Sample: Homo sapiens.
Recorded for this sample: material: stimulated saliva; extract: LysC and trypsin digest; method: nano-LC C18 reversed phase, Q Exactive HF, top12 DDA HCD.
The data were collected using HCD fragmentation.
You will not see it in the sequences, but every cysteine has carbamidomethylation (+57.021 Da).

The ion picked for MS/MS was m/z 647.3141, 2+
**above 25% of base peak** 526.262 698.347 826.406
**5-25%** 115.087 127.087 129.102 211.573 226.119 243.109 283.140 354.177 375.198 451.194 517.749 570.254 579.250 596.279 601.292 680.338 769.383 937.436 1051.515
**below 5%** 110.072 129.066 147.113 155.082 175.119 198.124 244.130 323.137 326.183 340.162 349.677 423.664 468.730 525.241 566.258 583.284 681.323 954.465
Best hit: AGNPQGAPPQ(deam)GGNK - 95%
Chemical formula: C53H84N18O20
Theoretical neutral mass: 1292.6109 Da
Share of listed intensity explained: 87%
Bond coverage: 9 of 13
From protein: Basic salivary proline-rich protein 2 (PRB2, P02812)
Protein positions: 33-46
Residues whose order the peaks leave open: A1-G2, P9-Q10, G11-N13
Fragment annotation:
b(2)	129.066
y(1)-H2O	129.102
y(1)	147.113
internal-PQ-CO	198.124
internal-PQ	226.119
b(3)	243.109
y(2)-NH3	244.130
internal-PQG	283.140
b(4)-NH3	323.137
b(4)	340.162
y(7)²⁺	349.677
internal-PQGA	354.177
y(4)	375.198
b(5)-NH3	451.194
y(11)-NH3²⁺	517.749
b(6)	525.241
y(11)²⁺	526.262
b(7)-NH3	579.250
y(12)²⁺	583.284
b(7)	596.279
y(6)	601.292
y(7)-NH3	681.323
y(7)	698.347
y(8)	769.383
y(9)	826.406
y(10)-NH3	937.436
y(10)	954.465
y(11)	1051.515